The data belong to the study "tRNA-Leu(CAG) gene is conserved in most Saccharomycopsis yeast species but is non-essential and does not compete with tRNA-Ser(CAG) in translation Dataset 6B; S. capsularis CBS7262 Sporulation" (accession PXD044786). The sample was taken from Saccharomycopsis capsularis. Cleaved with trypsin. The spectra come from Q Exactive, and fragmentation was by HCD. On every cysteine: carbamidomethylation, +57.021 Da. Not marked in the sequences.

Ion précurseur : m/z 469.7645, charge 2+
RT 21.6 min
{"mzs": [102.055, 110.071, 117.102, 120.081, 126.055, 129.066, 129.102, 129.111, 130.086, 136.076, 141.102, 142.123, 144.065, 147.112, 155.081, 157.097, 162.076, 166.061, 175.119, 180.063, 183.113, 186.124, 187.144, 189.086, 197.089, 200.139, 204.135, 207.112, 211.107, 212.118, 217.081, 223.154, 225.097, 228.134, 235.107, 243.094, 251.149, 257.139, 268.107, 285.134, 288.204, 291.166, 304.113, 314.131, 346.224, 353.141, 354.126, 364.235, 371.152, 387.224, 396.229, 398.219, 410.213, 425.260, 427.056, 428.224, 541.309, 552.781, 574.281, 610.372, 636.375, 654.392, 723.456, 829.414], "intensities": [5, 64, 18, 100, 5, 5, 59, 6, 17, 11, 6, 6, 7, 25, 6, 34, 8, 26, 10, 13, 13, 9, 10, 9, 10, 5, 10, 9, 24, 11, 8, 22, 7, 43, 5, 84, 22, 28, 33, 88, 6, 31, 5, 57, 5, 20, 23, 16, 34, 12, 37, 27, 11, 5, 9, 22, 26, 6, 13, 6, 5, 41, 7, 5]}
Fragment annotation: imm. H = 110.071, imm. F = 120.081, y1-H2O = 129.102, y1-NH3 = 130.086, y1 = 147.112, y2-H2O = 186.124, y2 = 204.135, internal HI-CO = 223.154, internal HS = 225.097, internal HI = 251.149, a2 = 257.139, b2 = 285.134, y3 = 291.166, internal HIL = 364.235, y7-H2O++ = 387.224, y7++ = 396.229, b3 = 398.219, y4-H2O = 410.213, y4 = 428.224, y5 = 541.309, y6 = 654.392
Candidate: FHILHSGK (prob. 99%)
Elemental formula: C44H67N13O10
Intensity explained: 51%
Backbone bonds with an ion: 7 of 7
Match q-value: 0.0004
Protein: Phosphatidylinositol transfer protein SFH5 (DASC09_014220, A0AAV5QHM1)
Measured neutral mass: 937.514 Da
Residues the ladder does not order: none